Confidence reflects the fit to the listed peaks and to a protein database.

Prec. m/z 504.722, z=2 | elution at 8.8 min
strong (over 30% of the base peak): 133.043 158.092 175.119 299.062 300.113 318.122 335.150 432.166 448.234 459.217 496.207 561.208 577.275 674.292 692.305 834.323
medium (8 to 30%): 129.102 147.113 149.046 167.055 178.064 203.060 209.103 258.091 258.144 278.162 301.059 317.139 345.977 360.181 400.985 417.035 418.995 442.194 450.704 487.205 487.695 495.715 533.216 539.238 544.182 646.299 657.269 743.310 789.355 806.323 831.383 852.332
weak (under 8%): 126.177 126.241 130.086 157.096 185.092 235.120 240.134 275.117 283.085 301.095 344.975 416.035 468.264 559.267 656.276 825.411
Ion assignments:
175.12 y1
335.15 y2
448.23 y3
577.28 y4
692.31 y5
317.14 b2
432.17 b3
561.21 b4
674.29 b5
834.32 b6
158.09 y1-17
318.12 y2-17
559.27 y4-18
831.38 y6-17
300.11 b2-17
544.18 b4-17
656.28 b5-18
657.27 b5-17
133.04 a1
533.22 a4
646.30 a5
806.32 a6
495.72 prec-18(2+)
496.21 prec-17(2+)
Leading candidate: C[Carbamidomethyl]RDELC[Carbamidomethyl]R (prob. 98%)
PTMs: carbamidomethylation on C1 and carbamidomethylation on C6
Chemical formula: C37H65N15O14S2
Matched intensity: 62%
Bonds covered: 5 of 6
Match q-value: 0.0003
Protein's organism: Homo sapiens

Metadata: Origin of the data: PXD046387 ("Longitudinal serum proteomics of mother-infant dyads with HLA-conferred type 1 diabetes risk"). Species: Homo sapiens. Serum diluted in 8 M urea, reduced (DTT), alkylated (IAA), trypsin digested, SepPak desalted; 500 ng on EASY-nLC 1200 with 40 cm C18 column, Q Exactive HF, data-dependent top-15 HCD. Recorded for this sample: material: serum; clinical group: HLA-conferred type 1 diabetes risk; time: time of delivery. Protein digestion was performed with trypsin. Instrument: Q Exactive HF (fragmentation by HCD).